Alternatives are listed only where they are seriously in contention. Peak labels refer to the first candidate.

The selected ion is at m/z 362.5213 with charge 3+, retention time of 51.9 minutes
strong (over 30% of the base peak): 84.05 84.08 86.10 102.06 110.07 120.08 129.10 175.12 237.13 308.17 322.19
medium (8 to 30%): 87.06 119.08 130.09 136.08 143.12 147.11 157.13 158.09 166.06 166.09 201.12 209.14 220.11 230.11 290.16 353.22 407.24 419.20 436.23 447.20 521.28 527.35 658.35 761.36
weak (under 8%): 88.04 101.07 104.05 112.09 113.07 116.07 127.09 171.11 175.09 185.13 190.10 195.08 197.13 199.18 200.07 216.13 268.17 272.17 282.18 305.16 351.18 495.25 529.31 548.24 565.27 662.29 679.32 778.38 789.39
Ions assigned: 175.12 -> y1 +R | 322.19 -> y2 +F | 436.23 -> y3 +N | 565.27 -> y4 +E | 679.32 -> y5 +N | 778.38 -> y6 +V | 171.11 -> b2 +AV | 308.17 -> b3 +H | 407.24 -> b4 +V | 521.28 -> b5 +N | 158.09 -> y1-NH3 | 305.16 -> y2-NH3 | 419.20 -> y3-NH3 | 548.24 -> y4-NH3 | 662.29 -> y5-NH3 | 761.36 -> y6-NH3 | 290.16 -> b3-H2O | 143.12 -> a2 | 351.18 -> internal HVN | 84.05 -> imm(E-H2O) | 87.06 -> imm(N) | 102.06 -> imm(E) | 110.07 -> imm(H) | 112.09 -> imm(R-NH3) | 120.08 -> imm(F)
Candidate sequences: {"AVHVNENFR": 0.99}
Modifications: none
Elemental formula: C47H72N16O14
Monoisotopic mass: 1084.5414 Da
Matched intensity: 50%
Cleavages seen: 7 of 8
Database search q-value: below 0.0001
Measured neutral mass: 1084.542 Da
Order taken from the database: A1-V2

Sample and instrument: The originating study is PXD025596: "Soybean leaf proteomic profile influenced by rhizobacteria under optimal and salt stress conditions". The sample comes from Glycine max. Digestion of the proteins employed trypsin. The instrument in this experiment was Q Exactive HF.